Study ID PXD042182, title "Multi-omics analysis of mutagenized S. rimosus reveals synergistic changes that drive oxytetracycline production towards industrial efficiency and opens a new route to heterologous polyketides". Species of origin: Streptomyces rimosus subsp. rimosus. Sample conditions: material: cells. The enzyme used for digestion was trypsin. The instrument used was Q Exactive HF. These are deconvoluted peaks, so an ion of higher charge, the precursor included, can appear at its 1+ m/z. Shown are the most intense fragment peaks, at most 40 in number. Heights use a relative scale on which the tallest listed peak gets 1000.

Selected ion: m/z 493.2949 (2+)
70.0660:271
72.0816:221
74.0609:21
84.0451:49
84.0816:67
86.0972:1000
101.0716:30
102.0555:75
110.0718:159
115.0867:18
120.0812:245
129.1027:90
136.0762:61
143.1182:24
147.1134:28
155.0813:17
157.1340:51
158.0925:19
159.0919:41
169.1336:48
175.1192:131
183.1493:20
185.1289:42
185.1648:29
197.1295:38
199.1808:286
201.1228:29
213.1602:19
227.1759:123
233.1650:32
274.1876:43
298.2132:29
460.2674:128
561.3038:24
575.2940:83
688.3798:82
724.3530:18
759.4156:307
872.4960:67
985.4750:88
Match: LLAIDWVR
How sure: 99%
Runners-up: none close
PTMs: none | Formula: C47H76N12O11 | Monoisotopic mass: 984.5757 Da | Mass error: -0.4 ppm | Bonds covered: 7 of 7 | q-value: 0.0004 | From protein: RNA pyrophosphohydrolase (rppH, A0ABY3YW92) | Protein positions: 77-84 | Species: Streptomyces rimosus
Peaks accounted for: 86.10 [L/I immonium]; 759.42 [y6]; 199.18 [a2]; 72.08 [V immonium]; 175.12 [y1]; 460.27 [y3]; 227.18 [b2]; 575.29 [y4]; 688.38 [y5]; 872.50 [y7]; 157.13 [internal LA-CO]; 274.19 [y2]; 185.13 [internal LA]; 159.09 [W immonium]; 298.21 [b3]; 158.09 [y1-NH3]